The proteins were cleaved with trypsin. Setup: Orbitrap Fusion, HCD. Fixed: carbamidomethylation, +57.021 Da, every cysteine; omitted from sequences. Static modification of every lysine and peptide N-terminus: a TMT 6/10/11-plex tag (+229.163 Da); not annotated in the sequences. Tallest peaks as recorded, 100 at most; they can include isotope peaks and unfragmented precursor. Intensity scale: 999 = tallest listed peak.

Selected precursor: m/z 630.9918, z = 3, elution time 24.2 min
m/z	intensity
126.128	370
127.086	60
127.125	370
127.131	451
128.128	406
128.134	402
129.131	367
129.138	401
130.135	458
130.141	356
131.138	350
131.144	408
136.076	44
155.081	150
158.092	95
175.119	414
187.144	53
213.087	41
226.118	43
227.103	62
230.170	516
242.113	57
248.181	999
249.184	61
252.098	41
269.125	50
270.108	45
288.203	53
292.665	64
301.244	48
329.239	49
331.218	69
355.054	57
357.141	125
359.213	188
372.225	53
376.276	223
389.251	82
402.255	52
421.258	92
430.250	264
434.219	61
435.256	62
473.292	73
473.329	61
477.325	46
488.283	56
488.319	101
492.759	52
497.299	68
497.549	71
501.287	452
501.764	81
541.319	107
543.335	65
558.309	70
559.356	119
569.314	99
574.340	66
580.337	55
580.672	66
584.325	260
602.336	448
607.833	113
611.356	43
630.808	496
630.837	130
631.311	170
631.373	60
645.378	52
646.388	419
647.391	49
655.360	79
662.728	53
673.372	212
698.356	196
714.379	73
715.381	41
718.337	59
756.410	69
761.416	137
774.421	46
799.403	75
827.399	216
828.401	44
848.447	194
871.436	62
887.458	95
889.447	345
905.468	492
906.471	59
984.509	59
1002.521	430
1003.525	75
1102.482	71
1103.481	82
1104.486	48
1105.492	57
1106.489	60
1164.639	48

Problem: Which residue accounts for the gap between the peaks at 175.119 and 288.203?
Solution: gap=113.084; residue=leucine or isoleucine (L/I); residue mass=113.084

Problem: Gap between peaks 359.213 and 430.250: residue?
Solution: Here the gap is 71.037, a match for alanine (A) with its residue mass of 71.037.

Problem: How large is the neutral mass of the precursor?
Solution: Subtract 1.00728 from the m/z and multiply the result by 3: 1889.954 Da.

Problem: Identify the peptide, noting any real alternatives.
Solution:
#1 EAATATDPGSDSAVTLR | confident, 99%

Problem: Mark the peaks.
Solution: 175.119 [y(1)] | 288.203 [y(2)] | 389.251 [y(3)] | 488.319 [y(4)] | 559.356 [y(5)] | 646.388 [y(6)] | 761.416 [y(7)] | 848.447 [y(8)] | 905.468 [y(9)] | 1002.521 [y(10)] | 501.764 [y(10)^2] | 359.213 [b(1)] | 430.250 [b(2)] | 501.287 [b(3)] | 602.336 [b(4)] | 673.372 [b(5)] | 774.421 [b(6)] | 889.447 [b(7)] | 158.092 [y(1)-NH3] | 372.225 [y(3)-NH3] | 887.458 [y(9)-H2O] | 984.509 [y(10)-H2O] | 492.759 [y(10)-H2O^2] | 584.325 [b(4)-H2O] | 655.360 [b(5)-H2O] | 756.410 [b(6)-H2O] | 871.436 [b(7)-H2O] | 331.218 [a(1)] | 402.255 [a(2)] | 473.292 [a(3)] | 574.340 [a(4)] | 645.378 [a(5)] | 127.086 [internal PG-CO] | 155.081 [internal PG] | 213.087 [internal DP] | 242.113 [internal PGS] | 270.108 [internal DPG] | 357.141 [internal DPGS] | 230.170 [tag ion] | 126.128 [reporter] | 127.125 [reporter] | 127.131 [reporter] | 128.128 [reporter] | 128.134 [reporter] | 129.131 [reporter] | 129.138 [reporter] | 130.135 [reporter] | 130.141 [reporter] | 131.138 [reporter] | 131.144 [reporter] | 647.391 [y(6) iso1] | 906.471 [y(9) iso1] | 1003.525 [y(10) iso1]